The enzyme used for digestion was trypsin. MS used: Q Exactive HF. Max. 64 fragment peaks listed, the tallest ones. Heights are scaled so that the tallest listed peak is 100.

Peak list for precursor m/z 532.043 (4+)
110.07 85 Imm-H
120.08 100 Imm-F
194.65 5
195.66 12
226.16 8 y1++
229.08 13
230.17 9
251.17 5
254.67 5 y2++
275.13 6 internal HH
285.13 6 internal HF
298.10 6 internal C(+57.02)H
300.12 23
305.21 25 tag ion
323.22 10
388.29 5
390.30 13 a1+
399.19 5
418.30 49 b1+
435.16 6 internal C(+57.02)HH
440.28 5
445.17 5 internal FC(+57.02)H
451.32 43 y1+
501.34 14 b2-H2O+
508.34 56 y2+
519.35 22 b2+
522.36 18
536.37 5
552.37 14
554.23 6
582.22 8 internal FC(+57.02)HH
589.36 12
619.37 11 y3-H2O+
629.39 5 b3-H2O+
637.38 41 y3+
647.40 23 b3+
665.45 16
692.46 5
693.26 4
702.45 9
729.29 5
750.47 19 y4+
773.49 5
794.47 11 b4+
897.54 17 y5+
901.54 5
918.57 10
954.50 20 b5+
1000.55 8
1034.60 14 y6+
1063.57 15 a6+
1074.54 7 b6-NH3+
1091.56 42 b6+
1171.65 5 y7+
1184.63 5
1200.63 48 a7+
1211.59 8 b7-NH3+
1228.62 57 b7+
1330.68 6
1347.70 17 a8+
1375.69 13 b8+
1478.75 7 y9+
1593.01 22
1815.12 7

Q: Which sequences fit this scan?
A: (+304.21)-ITQFC(+57.02)HHFLEGK(+304.21), probability 99%

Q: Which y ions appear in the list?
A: y1, y2, y3, y4, y5, y6, y7 and y9.

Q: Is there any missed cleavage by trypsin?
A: None.